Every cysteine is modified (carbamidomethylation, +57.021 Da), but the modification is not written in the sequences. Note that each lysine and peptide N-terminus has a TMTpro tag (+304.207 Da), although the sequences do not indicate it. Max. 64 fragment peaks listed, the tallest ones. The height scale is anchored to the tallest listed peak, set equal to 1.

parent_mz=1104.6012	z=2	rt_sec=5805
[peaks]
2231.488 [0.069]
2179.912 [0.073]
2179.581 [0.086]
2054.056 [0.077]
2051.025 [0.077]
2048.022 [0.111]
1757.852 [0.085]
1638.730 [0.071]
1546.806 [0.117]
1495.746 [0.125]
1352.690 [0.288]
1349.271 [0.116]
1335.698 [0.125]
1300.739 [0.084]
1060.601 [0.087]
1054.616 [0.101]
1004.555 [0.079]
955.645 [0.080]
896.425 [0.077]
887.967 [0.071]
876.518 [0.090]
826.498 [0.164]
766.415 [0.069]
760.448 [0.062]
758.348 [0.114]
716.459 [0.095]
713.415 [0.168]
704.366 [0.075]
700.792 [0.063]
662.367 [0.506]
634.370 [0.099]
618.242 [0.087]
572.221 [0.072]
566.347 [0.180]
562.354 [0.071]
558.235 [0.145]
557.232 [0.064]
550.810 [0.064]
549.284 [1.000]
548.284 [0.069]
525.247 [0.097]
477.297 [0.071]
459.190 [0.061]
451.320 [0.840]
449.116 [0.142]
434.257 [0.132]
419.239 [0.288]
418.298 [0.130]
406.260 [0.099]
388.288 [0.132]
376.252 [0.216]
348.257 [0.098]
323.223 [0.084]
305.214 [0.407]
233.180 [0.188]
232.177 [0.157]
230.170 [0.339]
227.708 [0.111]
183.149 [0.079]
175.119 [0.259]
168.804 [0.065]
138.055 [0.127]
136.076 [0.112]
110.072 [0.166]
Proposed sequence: EDLPNSSTSFLFDK
Confidence: 0.90
Molecular formula: C87[13C]14H156N18[15N]4O32
Organism: Homo sapiens
Residues the ladder does not order: P4-T8, S9-F10
Assignments: 305.214 is whole tag; 406.260 is a1; 434.257 is b1; 451.320 is y1; 549.284 is b2; 566.347 is y2; 634.370 is a3; 662.367 is b3; 713.415 is y3; 826.498 is y4; 887.967 is y13^2; 1060.601 is y6; 1546.806 is y11; 1757.852 is b13

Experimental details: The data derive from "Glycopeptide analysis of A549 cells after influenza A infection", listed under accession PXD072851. For digestion, trypsin was used. Fragmentation by HCD.